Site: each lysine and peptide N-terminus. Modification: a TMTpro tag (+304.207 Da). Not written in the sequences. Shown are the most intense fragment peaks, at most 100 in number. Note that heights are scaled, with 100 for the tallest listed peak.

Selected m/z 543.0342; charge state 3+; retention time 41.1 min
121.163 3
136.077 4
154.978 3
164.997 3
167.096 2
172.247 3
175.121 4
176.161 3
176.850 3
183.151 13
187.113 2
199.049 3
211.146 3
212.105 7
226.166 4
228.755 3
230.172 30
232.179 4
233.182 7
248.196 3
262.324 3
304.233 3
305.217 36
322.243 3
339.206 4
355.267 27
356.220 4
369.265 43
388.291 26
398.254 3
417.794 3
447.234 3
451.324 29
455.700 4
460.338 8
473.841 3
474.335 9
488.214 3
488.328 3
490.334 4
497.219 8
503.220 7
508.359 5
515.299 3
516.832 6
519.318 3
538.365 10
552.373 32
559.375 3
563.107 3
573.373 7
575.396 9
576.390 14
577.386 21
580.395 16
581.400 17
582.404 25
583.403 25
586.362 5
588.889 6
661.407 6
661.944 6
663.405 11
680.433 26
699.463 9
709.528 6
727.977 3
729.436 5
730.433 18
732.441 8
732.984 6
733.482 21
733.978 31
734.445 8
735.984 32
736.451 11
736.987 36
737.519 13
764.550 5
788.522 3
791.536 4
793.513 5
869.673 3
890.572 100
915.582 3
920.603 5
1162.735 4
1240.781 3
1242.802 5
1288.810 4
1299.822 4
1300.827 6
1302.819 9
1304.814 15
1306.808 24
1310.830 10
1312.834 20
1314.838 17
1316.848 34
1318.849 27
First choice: KPLSAAK [65%]
Neutral mass: 1626.081 Da
Annotated peaks:
y1	451.324
y1^2	226.166
y4	680.433
y5	793.513
y6	890.572
b1	737.519
b1^2	369.265
b2^2	417.794
b3^2	474.335
b6^2	588.889
y4-17	663.405
a1	709.528
cleaved tag	305.217

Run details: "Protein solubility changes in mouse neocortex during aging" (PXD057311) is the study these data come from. Origin (species): Mus musculus. Sample conditions: run type: fraction series; material: neocortex; fraction: basic pH fraction 30. Enzyme: trypsin. For these measurements the instrument was Orbitrap Exploris 480 and fragmentation was done by HCD.